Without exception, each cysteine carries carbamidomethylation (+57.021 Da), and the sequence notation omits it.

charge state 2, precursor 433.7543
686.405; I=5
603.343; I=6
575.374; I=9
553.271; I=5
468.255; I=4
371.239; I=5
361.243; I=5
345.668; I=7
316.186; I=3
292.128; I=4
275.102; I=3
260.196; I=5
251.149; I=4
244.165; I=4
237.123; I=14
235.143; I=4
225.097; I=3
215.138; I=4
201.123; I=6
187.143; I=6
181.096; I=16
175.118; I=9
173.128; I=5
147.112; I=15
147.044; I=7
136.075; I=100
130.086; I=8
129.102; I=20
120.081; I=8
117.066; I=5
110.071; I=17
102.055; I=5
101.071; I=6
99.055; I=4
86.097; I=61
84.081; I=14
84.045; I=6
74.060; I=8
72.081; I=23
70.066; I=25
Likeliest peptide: YQTLTLK (prob. 0.99)
Modifications: none | Molecular formula: C40H67N9O12 | Mass error: +3.6 ppm | Bond coverage: 4 of 6 | Neutral mass: 865.494 Da
Peak identities: imm(Y) (136.08), imm(L/I) (86.10), y1-H2O (129.10), y1 (147.11), imm(K-NH3) (84.08), y5 (575.37), imm(T) (74.06), y1-NH3 (130.09), TL-CO internal (187.14), imm(Q) (101.07), imm(Q-NH3) (84.05), y2 (260.20), y3 (361.24), y6-NH3 (686.41), TL internal (215.14), b2 (292.13), TLT internal (316.19), b2-NH3 (275.10)

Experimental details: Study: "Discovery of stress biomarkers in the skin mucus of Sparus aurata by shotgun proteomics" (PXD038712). Sampled organism(s): Sparus aurata. The sample: material: skin mucus; treatment: hypoxia. The proteins had been digested by trypsin. The mass spectrometer was Q Exactive.